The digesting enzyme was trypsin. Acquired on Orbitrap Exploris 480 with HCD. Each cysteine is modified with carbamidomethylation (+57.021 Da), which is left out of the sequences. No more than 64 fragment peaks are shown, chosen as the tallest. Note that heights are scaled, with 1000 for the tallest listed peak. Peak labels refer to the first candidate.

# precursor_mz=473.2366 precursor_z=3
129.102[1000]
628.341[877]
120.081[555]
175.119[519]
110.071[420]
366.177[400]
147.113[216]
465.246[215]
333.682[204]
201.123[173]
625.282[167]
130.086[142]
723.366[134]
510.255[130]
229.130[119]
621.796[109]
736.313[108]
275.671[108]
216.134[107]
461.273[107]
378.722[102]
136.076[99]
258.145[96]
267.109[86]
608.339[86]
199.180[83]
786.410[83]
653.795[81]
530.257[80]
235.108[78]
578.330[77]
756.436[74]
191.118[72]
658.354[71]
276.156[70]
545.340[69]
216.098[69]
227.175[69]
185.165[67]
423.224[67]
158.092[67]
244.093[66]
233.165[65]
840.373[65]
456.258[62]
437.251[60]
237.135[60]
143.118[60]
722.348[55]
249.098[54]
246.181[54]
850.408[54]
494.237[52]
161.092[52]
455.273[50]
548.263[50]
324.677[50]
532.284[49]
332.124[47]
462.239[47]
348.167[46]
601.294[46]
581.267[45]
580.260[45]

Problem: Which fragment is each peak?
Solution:
147.113,y1 +K
276.156,y2 +E
423.224,y3 +F
510.255,y4 +S
625.282,y5 +D
840.373,y7 +SQ
366.177,b3 +VEH
465.246,b4 +V
578.330,b5 +I
129.102,y1-H2O
130.086,y1-NH3
258.145,y2-H2O
736.313,y6-NH3
348.167,b3-H2O
201.123,a2
437.251,a4
110.071,imm. H
120.081,imm. F

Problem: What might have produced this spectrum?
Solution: {"VEHVISQDSFEK": "almost certain, 99%"}

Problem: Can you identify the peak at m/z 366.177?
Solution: mz=366.177; ion=b3; description=the first 3 residues (VEH), charge 1+

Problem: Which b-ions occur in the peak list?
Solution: b3, b4 and b5.

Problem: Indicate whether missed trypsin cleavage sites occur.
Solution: No site was missed.

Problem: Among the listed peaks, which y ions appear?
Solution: y1, y2, y3, y4, y5 and y7.